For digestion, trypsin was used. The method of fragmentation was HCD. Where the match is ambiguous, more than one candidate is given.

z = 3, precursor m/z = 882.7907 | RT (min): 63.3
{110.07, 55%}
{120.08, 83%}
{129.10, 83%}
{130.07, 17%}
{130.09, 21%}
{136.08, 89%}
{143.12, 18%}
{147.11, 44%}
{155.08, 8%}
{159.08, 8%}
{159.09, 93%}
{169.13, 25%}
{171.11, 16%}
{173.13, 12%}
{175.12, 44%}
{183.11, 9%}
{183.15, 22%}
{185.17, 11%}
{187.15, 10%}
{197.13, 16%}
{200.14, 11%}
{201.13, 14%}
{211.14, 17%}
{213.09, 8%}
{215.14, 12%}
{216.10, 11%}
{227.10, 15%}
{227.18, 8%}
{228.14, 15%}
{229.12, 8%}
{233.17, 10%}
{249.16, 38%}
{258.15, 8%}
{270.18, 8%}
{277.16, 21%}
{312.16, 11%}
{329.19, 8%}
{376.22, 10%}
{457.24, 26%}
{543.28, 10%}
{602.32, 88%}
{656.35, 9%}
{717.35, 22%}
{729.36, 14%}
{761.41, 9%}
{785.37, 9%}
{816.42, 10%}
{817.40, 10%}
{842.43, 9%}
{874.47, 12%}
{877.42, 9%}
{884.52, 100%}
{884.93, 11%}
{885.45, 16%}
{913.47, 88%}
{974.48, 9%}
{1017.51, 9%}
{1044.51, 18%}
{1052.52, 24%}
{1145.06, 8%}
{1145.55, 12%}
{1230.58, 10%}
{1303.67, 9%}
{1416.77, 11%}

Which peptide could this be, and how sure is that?
IYSQLGVIKEDGLWMPVDPETQK
Posterior probability: 99%
Next best: none found

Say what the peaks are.
m/z 159.09: Imm-W
m/z 136.08: Imm-Y
m/z 602.32: y5
m/z 913.47: y8
m/z 129.10: y1-H2O
m/z 147.11: y1
m/z 249.16: a2
m/z 457.24: y8++
m/z 169.13: PV-CO internal
m/z 717.35: y6
m/z 277.16: b2
m/z 130.09: y1-NH3
m/z 1044.51: y9
m/z 143.12: LG-CO internal
m/z 197.13: PV internal
m/z 171.11: LG internal
m/z 227.10: PE internal
m/z 312.16: PVD internal
m/z 1416.77: b13
m/z 216.10: SQ internal
m/z 816.42: y7
m/z 376.22: y3
m/z 1230.58: y10
m/z 761.41: b7
m/z 1303.67: b12
m/z 270.18: LGV internal
m/z 213.09: DP internal
m/z 258.15: y2-NH3

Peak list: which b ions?
b2, b7, b12 and b13.